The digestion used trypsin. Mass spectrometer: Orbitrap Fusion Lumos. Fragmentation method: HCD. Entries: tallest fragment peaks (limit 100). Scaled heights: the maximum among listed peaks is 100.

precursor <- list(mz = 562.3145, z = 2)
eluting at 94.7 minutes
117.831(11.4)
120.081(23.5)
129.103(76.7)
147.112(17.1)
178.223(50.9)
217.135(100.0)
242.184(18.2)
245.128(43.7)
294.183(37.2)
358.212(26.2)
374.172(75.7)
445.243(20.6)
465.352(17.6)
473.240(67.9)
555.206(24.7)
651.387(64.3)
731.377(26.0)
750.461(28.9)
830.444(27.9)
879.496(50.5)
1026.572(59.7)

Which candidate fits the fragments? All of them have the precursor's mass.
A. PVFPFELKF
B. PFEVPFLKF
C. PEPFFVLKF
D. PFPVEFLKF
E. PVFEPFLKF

(B)
The b and y ion matches total 3 for A, 9 for B, 3 for C, 5 for D and 5 for E.

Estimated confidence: 0.99
Marked peaks:
217.135,a(2)
374.172,b(3)
473.240,b(4)
651.387,y(5)
1026.572,y(8)
879.496,y(7)
245.128,b(2)
294.183,y(2)
750.461,y(6)
830.444,b(7)
358.212,internal PFL
120.081,immonium F
445.243,a(4)
242.184,internal LK